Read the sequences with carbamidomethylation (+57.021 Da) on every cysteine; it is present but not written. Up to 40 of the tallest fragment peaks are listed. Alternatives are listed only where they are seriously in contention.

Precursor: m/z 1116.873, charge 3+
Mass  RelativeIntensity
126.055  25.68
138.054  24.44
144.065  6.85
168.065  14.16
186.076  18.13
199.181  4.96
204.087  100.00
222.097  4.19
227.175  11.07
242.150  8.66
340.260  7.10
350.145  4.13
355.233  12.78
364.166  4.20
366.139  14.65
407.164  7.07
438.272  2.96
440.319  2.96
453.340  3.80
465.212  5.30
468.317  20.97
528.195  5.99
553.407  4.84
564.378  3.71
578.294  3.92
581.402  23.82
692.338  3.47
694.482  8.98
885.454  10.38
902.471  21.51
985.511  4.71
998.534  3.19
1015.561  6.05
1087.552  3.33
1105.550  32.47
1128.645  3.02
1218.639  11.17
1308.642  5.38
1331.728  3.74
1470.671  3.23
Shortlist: unidentified

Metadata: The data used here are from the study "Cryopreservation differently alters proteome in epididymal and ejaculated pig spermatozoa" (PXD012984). Organism: Sus scrofa domesticus. Recorded for this sample: material: spermatozoa. Proteins were cut into peptides with trypsin. Spectrometer: TripleTOF 5600.